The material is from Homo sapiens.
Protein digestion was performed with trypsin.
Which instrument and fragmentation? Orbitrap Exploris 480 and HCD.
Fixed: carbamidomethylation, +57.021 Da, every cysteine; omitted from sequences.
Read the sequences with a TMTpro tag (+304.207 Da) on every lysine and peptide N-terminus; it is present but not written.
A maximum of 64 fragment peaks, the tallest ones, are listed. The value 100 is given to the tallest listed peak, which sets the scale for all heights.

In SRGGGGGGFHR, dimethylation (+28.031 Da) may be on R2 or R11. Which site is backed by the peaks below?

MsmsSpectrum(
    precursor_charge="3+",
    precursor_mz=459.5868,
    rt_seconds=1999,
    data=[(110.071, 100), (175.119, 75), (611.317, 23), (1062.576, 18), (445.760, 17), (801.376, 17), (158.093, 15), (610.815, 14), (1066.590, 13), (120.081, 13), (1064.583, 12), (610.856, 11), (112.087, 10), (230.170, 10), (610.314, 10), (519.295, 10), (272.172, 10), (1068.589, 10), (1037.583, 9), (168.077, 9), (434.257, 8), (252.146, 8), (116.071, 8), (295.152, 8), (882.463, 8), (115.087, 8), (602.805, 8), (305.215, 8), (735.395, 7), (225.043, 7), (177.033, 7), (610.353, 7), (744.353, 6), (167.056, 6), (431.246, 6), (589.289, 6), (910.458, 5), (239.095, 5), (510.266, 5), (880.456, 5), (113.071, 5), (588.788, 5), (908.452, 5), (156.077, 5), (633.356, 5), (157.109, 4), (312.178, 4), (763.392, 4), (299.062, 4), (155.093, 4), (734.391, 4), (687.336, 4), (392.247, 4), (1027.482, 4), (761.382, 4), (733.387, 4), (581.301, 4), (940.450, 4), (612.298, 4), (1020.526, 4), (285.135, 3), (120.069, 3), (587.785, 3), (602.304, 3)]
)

The assignment to R2 agrees with y1 at 175.119, y8 at 744.353 and y9 at 801.376, while the assignment to R11 does not. It sits on R2: SR(me2)GGGGGGFHR.

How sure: 0.90
Explained peaks:
  110.071 immonium H
  175.119 y1
  801.376 y9
  158.093 y1-NH3
  120.081 immonium F
  112.087 immonium R-NH3
  295.152 y2-NH3
  305.215 intact tag
  744.353 y8
  431.246 b7^2
  157.109 y1-H2O
  312.178 y2
  687.336 y7
  392.247 b1